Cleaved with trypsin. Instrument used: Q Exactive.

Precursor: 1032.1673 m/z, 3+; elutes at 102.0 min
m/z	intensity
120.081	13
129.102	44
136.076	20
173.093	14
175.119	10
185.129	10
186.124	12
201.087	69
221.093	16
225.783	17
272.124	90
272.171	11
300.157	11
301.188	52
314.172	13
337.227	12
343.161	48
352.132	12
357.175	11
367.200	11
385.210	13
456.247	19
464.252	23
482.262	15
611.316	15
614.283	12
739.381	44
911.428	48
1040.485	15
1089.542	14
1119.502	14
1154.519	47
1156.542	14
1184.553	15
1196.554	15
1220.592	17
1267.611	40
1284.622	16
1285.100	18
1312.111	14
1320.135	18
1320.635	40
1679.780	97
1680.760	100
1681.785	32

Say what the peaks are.
- 1679.78: y15
- 272.12: b3
- 201.09: b2
- 301.19: y3
- 911.43: y9
- 343.16: b4
- 1154.52: y11
- 129.10: y1-H2O
- 739.38: y7
- 1320.64: y24²⁺ iso1
- 1267.61: y12
- 464.25: y4
- 136.08: Imm-Y
- 456.25: b5
- 1320.14: y24²⁺
- 221.09: int(YG)
- 1284.62: y23²⁺
- 611.32: y5
- 1184.55: y21²⁺
- 1040.49: y10
- 173.09: a2
- 1119.50: y20-NH3²⁺
- 314.17: int(LAE)
- 120.08: Imm-F
- 385.21: int(EAAL)
- 186.12: int(GK)
- 357.18: int(LNE)
- 185.13: int(AL)

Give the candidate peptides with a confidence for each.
{"AEAALAEALNEFGKPWEINEGDGAFYGPK": "99%"}

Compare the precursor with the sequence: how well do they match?
The calculated m/z equals 1032.1646; accordingly, the error equals +2.6 ppm.

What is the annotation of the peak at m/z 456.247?
m/z 456.247 is b5: the first 5 residues (AEAAL), charge 1+.

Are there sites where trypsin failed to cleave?
There are none.

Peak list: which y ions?
y3, y4, y5, y7, y9, y10, y11, y12, y15, y21, y23 and y24.